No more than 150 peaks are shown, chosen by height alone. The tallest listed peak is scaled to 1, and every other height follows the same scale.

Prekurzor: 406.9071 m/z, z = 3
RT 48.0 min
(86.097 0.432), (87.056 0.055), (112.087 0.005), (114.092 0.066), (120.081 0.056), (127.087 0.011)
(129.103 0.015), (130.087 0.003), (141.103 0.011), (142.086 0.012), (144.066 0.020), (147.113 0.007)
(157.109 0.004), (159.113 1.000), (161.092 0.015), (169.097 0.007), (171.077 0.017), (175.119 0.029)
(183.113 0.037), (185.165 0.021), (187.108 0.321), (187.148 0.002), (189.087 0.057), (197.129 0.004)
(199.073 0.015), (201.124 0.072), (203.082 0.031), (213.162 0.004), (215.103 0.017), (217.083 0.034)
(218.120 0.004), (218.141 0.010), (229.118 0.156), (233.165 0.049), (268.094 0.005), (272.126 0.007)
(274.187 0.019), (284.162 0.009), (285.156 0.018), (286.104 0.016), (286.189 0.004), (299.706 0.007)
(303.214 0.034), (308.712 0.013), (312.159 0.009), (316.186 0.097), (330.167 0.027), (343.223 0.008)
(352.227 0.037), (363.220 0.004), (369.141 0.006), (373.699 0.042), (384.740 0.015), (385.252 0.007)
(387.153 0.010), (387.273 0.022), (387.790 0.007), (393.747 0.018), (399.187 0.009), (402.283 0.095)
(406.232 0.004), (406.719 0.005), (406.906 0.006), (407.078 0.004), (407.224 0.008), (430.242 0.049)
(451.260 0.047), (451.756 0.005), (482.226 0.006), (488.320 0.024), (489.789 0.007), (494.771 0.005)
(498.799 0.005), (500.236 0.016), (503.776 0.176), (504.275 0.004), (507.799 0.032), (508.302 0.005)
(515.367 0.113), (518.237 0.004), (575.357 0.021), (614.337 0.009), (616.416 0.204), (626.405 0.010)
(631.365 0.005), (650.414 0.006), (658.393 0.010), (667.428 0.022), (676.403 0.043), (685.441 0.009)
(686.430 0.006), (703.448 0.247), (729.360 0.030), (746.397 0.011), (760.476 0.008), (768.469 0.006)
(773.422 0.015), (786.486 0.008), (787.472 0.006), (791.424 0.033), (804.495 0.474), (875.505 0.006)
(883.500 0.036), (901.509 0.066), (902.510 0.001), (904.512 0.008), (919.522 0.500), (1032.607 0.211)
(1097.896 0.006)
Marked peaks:
m/z 86.097: imm(L/I)
m/z 112.087: imm(R-NH3)
m/z 129.103: y1-H2O
m/z 130.087: y1-NH3
m/z 147.113: y1
m/z 159.113: a2
m/z 161.092: TS-CO internal
m/z 169.097: b2-H2O
m/z 171.077: TS-H2O internal
m/z 185.165: VI-CO internal
m/z 187.108: b2
m/z 189.087: TS internal
m/z 199.073: DT-H2O internal
m/z 201.124: ID-CO internal
m/z 213.162: VI internal
m/z 217.083: DT internal
m/z 229.118: ID internal
m/z 286.189: y2-NH3
m/z 299.706: y5-H2O^2
m/z 303.214: y2
m/z 308.712: y5^2
m/z 312.159: IDT-H2O internal
m/z 330.167: IDT internal
m/z 343.223: y6-H2O^2
m/z 352.227: y6^2
m/z 385.252: y3-NH3
m/z 393.747: y7-H2O^2
m/z 402.283: y3
m/z 406.906: parent^3
m/z 451.260: y8-H2O^2
m/z 507.799: y9-H2O^2
m/z 508.302: y9-H2O^2 iso1
m/z 515.367: y4
m/z 616.416: y5
m/z 685.441: y6-H2O
m/z 703.448: y6
m/z 786.486: y7-H2O
m/z 787.472: y7-NH3
m/z 804.495: y7
m/z 901.509: y8-H2O
m/z 902.510: y8-H2O iso1
m/z 919.522: y8
m/z 1032.607: y9
Interpretation: SVIDTSTIVRK 0.99
Modified residues: none
Molecular formula: C52H95N15O18
Calculated monoisotopic mass: 1217.6980 Da
Error: +1.2 ppm
Organism: Homo sapiens

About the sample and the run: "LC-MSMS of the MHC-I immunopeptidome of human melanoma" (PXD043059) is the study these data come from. Sample source (organism): Homo sapiens. Sample conditions: extract: MHC class I immunoprecipitated peptides. The peptides went into the measurement without being digested by a protease. Spectra from orbitrap.